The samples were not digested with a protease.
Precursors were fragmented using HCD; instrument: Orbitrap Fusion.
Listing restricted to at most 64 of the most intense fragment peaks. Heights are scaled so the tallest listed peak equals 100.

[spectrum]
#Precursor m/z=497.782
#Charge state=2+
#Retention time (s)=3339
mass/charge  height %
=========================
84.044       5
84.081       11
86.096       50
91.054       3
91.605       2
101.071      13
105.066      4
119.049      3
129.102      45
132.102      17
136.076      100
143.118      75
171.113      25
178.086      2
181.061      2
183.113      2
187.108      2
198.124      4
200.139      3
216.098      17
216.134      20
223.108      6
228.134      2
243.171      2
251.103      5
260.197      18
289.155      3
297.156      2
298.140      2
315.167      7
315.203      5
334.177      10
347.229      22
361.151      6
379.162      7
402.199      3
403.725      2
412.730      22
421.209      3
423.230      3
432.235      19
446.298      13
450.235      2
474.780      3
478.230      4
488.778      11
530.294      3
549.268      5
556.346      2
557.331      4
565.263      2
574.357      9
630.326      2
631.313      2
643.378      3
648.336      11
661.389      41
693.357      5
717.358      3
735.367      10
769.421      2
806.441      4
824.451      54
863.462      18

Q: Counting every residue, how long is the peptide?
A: Peptide length = 9 residues.

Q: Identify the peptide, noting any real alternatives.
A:
- GLYSQVSKL 0.99

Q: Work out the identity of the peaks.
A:
136.08,imm. Y
143.12,a2
824.45,y7
86.10,imm. L/I
661.39,y6
171.11,b2
412.73,y7++
347.23,y3
216.13,internal SK
432.24,b8++
863.46,b8
260.20,y2
132.10,y1
216.10,internal SQ
446.30,y4
101.07,imm. Q
488.78,p-H2O++
648.34,b6
84.08,imm. K-NH3
735.37,b7
334.18,b3
574.36,y5
315.17,internal SQV
379.16,internal YSQ
361.15,internal YSQ-H2O
223.11,internal YS-CO
251.10,internal YS
549.27,b5
84.04,imm. Q-NH3
315.20,internal VSK
557.33,y5-NH3
478.23,internal YSQV
198.12,internal SK-H2O
806.44,y7-H2O
421.21,b4
402.20,internal SQVS
423.23,b8-H2O++
717.36,b7-H2O
200.14,internal QV-CO
643.38,y6-H2O
243.17,y2-NH3
556.35,y5-H2O
630.33,b6-H2O
187.11,internal VS
297.16,internal SQV-H2O
403.73,y7-H2O++
228.13,internal QV
631.31,b6-NH3